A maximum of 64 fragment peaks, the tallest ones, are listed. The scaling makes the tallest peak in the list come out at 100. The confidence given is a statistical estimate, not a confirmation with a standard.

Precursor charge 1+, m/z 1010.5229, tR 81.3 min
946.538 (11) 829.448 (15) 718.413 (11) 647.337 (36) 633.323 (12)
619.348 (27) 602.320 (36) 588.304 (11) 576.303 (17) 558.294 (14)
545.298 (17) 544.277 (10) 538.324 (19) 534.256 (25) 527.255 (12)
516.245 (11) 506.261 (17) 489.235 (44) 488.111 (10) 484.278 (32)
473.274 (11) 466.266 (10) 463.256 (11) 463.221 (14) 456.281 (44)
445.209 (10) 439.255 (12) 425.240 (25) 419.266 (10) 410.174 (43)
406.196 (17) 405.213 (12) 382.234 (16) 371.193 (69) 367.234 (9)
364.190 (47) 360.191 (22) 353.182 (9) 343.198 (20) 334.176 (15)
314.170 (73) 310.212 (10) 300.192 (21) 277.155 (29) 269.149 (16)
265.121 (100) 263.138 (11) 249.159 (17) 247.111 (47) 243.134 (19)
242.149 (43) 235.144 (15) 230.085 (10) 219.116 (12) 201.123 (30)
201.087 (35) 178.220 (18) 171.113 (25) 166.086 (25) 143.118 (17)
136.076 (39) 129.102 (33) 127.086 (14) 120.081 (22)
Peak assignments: [(265.121, "y2"), (314.170, "int. LAE"), (371.193, "b4"), (247.111, "y2-H2O"), (364.190, "y3"), (456.281, "a5"), (242.149, "b3"), (410.174, "int. YVM[Oxidation]"), (136.076, "immonium Y"), (647.337, "b6"), (484.278, "b5"), (201.123, "y2-CH4SO"), (619.348, "a6"), (171.113, "b2"), (300.192, "y3-CH4SO"), (343.198, "a4"), (406.196, "int. ELY"), (143.118, "a2"), (829.448, "b8-CH4SO"), (527.255, "y4"), (463.256, "y4-CH4SO"), (466.266, "b5-H2O"), (353.182, "b4-H2O")]
Proposed peptide: GLAELYVM[Oxidation]V
Probability correct: 95%
Other possibilities: none
Mods: oxidation on M8
Calculated mass: 1009.5154 Da
Precursor mass error: +0.2 ppm
Matched intensity: 53%
Source protein: Vacuolar ATPase assembly protein VMA12 (VMA12, Q8N511)
Measured neutral mass: 1009.516 Da
Order taken from the database: G1-L2, M8-V9

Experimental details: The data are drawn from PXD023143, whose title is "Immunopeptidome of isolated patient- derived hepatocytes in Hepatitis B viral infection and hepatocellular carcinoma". Source species: Homo sapiens. Digestion protocol: none (no protease). Spectra were recorded on Orbitrap Fusion Lumos using HCD fragmentation.